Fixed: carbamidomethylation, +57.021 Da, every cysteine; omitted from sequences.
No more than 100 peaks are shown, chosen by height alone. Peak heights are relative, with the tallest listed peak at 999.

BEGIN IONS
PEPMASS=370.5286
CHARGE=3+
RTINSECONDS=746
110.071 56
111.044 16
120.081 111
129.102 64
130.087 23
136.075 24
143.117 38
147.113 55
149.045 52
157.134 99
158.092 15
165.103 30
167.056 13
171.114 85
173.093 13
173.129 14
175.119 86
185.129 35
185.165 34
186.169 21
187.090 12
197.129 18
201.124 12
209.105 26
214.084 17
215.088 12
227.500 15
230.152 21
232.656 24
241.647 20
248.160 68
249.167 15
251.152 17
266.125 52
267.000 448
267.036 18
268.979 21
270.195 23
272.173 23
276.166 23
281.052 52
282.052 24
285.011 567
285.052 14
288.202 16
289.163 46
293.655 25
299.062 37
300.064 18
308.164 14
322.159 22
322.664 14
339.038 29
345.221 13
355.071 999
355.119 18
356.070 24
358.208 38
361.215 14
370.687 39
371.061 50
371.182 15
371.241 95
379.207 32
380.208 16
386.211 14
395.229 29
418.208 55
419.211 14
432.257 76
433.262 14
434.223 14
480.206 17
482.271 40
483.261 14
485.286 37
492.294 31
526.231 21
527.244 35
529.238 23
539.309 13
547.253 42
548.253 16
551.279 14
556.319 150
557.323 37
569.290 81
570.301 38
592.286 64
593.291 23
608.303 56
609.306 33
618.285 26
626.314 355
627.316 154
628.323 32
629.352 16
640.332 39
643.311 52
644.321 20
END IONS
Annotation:
110.07,imm. H
158.09,y1-NH3
175.12,y1
209.11,b2
266.13,b3
289.16,y2
379.21,b4
380.21,b4 M+1
418.21,y3
419.21,y3 M+1
492.29,b5
529.24,y4-H2O
547.25,y4
548.25,y4 M+1
618.29,y5
Interpretation: AHGLLAEENR, 90%
Molecular formula: C46H76N16O16
Precursor error: +1.3 ppm
Intensity explained: 9%
Bond coverage: 8 of 9
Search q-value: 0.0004
Source protein: Nuclear mitotic apparatus protein 1 (NUMA1, A0ABI0P0E9)
Species: Bos taurus
Order not shown by the fragments: A1-H2

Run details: The specimen is from Bos taurus. Experimental condition: strain: Holstein; material: rumen epithelium. Digestion of the proteins employed trypsin. Acquisition details: instrument Q Exactive HF, fragmentation HCD.